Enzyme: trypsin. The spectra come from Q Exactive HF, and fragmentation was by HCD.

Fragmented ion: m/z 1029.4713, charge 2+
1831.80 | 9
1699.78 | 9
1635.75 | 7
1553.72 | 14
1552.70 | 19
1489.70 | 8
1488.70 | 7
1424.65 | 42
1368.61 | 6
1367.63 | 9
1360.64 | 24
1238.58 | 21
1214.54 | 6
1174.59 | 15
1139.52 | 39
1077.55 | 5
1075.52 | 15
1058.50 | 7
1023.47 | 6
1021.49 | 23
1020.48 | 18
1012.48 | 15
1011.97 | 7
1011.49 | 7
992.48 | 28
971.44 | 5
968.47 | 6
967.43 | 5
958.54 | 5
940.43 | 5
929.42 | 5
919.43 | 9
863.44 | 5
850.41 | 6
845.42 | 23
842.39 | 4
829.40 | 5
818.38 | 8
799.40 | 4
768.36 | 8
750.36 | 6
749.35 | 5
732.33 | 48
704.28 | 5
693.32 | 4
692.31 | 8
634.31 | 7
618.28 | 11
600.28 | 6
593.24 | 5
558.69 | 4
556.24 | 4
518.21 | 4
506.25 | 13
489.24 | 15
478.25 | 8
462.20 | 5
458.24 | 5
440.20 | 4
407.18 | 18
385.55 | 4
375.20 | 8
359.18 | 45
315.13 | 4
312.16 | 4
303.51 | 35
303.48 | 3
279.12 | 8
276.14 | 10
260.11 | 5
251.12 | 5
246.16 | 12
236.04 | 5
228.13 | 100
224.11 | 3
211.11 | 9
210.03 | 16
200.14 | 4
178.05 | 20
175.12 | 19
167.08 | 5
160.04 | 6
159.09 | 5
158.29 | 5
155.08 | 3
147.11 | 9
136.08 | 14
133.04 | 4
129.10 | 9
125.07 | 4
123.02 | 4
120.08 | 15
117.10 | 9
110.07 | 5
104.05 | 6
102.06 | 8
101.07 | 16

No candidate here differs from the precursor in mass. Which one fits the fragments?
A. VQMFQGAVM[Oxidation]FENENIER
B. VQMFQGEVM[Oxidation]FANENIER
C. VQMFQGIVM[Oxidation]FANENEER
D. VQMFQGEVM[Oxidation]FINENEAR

D, peptide VQMFQGEVM[Oxidation]FINENEAR.

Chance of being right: 90%
Fragment ions:
ion	m/z
imm(Q)	101.07
imm(E)	102.06
imm(M)	104.05
imm(F)	120.08
y1	175.12
a2	200.14
b2-NH3	211.11
b2	228.13
y2	246.16
MF-CO internal	251.12
QM internal	260.11
FQ internal	276.14
MF internal	279.12
QGE internal	315.13
b3	359.18
y3	375.20
QMF internal	407.18
a4	478.25
y4	489.24
b4	506.25
y5-H2O	600.28
y5	618.28
b5	634.31
y6	732.33
y13-NH3(2+)	768.36
y7	845.42
b8	919.43
y16-NH3(2+)	971.44
y8	992.48
precursor-H2O(2+)	1020.48
y9-CH4SO	1075.52
y9	1139.52
y10-CH4SO	1174.59
y10	1238.58
y11	1367.63
y12	1424.65
y13	1552.70
y14	1699.78